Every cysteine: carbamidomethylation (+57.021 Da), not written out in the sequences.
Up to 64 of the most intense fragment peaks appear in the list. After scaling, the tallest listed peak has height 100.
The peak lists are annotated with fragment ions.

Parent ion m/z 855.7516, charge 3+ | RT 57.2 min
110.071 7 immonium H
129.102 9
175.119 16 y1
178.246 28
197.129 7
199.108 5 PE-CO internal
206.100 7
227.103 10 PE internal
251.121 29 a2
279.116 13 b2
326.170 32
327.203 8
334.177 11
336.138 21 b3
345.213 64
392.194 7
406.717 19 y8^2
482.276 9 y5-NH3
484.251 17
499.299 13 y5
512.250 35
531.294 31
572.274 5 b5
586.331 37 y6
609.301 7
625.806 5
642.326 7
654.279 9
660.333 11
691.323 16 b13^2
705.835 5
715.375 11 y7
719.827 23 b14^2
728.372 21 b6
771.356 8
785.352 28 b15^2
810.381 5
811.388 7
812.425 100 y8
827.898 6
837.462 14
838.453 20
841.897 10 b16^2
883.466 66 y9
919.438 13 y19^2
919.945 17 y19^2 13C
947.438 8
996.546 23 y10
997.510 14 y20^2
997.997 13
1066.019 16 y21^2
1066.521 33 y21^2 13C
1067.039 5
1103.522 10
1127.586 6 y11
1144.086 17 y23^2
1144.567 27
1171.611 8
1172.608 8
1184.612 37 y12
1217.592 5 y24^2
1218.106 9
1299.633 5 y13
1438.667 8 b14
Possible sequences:
1) MFGVHRPPEGTGN[Deamidated]GMIAPESPGGIR: probable, 95%
Matched intensity: 59%
Bond coverage: 16 of 24
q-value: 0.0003
Stretches of unproven order: P7-G12, P21-I24

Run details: Organism: Moorella thermoacetica ATCC 39073. Experimental condition: strain: ATCC 39073. Digested with trypsin. Fragmentation: HCD; instrument: Orbitrap Fusion Lumos.